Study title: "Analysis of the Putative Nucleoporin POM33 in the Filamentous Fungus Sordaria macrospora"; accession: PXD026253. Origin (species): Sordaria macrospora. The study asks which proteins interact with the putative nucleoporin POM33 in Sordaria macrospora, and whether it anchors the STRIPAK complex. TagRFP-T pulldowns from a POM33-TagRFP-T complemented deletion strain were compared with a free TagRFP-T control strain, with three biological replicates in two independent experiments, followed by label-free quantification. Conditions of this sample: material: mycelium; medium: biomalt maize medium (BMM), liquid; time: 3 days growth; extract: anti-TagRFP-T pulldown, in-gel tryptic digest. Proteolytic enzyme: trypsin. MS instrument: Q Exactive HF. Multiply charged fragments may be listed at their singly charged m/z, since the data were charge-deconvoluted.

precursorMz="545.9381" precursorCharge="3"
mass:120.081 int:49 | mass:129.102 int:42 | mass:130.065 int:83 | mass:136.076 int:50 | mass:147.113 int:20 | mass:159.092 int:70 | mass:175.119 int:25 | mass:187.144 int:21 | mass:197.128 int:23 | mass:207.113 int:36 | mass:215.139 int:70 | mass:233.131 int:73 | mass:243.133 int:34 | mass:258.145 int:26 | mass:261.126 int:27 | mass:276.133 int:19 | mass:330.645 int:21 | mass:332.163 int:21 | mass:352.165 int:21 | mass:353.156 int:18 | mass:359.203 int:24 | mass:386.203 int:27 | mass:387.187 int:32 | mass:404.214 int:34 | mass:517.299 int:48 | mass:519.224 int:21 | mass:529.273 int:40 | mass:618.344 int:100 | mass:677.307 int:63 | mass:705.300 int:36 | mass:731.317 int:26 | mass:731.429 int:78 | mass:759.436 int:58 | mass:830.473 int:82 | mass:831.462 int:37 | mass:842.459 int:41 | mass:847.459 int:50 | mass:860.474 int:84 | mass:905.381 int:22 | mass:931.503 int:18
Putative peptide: M[+15.9949]KENWAELTLQEK - secure
Chemical formula: C71H114N18O24S
Precursor error: -3.0 ppm
Explained intensity: 57%
Bonds covered: 9 of 12
Protein: Cytochrome c oxidase polypeptide V (SMACR_04172, A0A8S8ZIF7)
Taxon: Sordaria macrospora
Measured neutral mass: 1634.792 Da
Marked peaks: y1 (147.11) | y3 (404.21) | y4 (517.30) | y5 (618.34) | y6 (731.43) | y7 (860.47) | y8 (931.50) | b2 (276.13) | b4 (519.22) | b5 (705.30) | b5(2+) (353.16) | b7 (905.38) | y1-18 (129.10) | y2-18 (258.15) | y3-18 (386.20) | y3-17 (387.19) | y7-18 (842.46) | a5 (677.31) | int LT-28 (187.14) | int LT-18 (197.13) | int LT (215.14) | int EL (243.13) | immonium W (159.09)